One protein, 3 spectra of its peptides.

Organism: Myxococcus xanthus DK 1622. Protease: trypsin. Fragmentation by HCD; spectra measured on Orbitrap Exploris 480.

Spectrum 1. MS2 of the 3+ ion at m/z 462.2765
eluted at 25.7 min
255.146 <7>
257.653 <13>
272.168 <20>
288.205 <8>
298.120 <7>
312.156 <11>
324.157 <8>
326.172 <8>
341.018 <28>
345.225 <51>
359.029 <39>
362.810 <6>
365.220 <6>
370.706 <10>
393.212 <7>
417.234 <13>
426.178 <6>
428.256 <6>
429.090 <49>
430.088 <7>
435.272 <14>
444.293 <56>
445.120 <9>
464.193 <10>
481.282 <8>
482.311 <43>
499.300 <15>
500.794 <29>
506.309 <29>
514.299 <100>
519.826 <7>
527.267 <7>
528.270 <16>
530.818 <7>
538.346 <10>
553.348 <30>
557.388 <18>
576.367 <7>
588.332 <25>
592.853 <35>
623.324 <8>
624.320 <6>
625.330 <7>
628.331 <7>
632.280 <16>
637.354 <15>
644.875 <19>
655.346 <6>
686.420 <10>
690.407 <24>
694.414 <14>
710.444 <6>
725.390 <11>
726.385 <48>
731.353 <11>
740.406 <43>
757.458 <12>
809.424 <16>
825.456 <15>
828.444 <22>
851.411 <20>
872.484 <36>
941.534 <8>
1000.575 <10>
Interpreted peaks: 288.205 -> y2 +LR, 345.225 -> y3 +G, 444.293 -> y4 +V, 686.420 -> y6 +EI, 757.458 -> y7 +A, 872.484 -> y8 +D, 1000.575 -> y9 +K, 500.794 -> y9++, 592.853 -> y11++ +AL, 828.444 -> b8, 941.534 -> b9 +I
Sequences that fit:
* SLALKDAEIVGLR, probability 0.99

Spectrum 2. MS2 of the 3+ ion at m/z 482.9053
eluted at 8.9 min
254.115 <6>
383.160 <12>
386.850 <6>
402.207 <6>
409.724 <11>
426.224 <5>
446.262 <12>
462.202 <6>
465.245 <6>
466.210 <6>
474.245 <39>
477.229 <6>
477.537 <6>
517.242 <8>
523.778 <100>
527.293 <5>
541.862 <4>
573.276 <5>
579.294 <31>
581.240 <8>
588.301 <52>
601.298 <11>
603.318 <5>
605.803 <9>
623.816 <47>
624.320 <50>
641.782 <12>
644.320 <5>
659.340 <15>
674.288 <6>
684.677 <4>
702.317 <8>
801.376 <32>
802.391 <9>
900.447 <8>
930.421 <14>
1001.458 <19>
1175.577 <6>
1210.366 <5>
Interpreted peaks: 446.262 -> y4, 409.724 -> y7++ +RTD, 474.245 -> y8++ +E, 523.778 -> y9++ +V, 588.301 -> y10++ +E, 623.816 -> y11++ +A, 659.340 -> y12++ +A, 1001.458 -> b9, 644.320 -> y6-H2O, 465.245 -> y8-H2O++, 579.294 -> y10-H2O++, 254.115 -> b3-H2O, 383.160 -> b4-H2O, 477.229 -> precursor-NH3+++, 624.320 -> y11++ M+1
Sequences that fit:
* EAAEVERTDAEVK, probability 0.99

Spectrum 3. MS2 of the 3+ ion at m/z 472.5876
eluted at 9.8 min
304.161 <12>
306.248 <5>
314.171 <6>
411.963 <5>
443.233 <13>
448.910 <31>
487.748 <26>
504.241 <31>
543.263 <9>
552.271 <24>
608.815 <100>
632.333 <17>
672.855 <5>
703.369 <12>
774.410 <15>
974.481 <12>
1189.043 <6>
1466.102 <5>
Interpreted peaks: 304.161 -> y2 +ER, 504.241 -> y4 +AE, 632.333 -> y5 +K, 703.369 -> y6 +A, 774.410 -> y7 +A, 974.481 -> y9 +AE, 487.748 -> y9++, 552.271 -> y10++ +E, 608.815 -> y11++ +L, 672.855 -> y12++ +K, 448.910 -> y12+++, 443.233 -> y8-H2O++, 543.263 -> y10-H2O++, 314.171 -> int(LEA)
Sequences that fit:
* AKLEAEAAKAEER, probability 0.99

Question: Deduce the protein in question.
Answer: Uncharacterized protein (MXAN_1142, Q1DD71).

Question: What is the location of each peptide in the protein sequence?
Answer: SLALKDAEIVGLR (369-381), AKLEAEAAKAEER (413-425), EAAEVERTDAEVK (564-576).

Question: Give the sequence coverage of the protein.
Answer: The coverage comes to 39 of 751 residues, or 5%.